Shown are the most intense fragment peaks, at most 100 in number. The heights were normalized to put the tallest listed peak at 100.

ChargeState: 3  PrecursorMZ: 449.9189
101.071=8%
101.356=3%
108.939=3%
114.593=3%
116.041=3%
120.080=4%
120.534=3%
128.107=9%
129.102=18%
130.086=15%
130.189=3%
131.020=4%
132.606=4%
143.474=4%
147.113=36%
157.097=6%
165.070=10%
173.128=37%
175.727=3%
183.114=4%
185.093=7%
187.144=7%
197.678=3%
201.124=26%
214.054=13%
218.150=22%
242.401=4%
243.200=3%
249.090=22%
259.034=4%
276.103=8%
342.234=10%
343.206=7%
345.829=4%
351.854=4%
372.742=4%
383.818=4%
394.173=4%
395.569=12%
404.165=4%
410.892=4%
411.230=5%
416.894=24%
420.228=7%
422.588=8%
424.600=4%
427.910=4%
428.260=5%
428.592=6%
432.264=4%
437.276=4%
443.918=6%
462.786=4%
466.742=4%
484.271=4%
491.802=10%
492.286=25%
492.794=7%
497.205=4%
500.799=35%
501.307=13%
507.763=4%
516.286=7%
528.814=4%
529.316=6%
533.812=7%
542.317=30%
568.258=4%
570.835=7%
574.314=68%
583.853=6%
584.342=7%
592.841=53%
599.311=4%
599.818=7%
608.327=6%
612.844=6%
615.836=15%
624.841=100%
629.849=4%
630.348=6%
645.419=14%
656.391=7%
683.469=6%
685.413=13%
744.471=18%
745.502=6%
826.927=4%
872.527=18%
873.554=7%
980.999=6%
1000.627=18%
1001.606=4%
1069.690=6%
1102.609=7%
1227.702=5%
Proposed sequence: VTM(ox)QQVARTVAK, 99%
PTMs: oxidation on M3; Molecular formula: C56H102N18O18S; Error: +0.6 ppm; Cleavages seen: 7 of 11; Protein match: Calcium uptake protein 1, mitochondrial (MICU1, Q9BPX6); Protein positions: 394-405; Measured neutral mass: 1346.735 Da; Order taken from the database: V6-V10
Labelled peaks:
y1 +K 147.113
y2 +A 218.150
y7 744.471
y7(2+) 372.742
y8 +Q 872.527
y9(2+) +Q 500.799
y10(2+) +M(ox) 574.314
y11(2+) +T 624.841
y11(3+) 416.894
b2 +VT 201.124
y1-H2O 129.102
y1-NH3 130.086
y8-NH3(2+) 428.260
y9-NH3(2+) 492.286
y10-CH4SO(2+) 542.317
y11-CH4SO(2+) 592.841
y11-H2O(2+) 615.836
b2-H2O 183.114
a2 173.128
precursor-H2O(3+) 443.918
int. TM(ox) 249.090
int. M(ox)Q 276.103
Q immonium 101.071

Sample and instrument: The material is from Homo sapiens. The digestion used trypsin. Peptides were fragmented with HCD.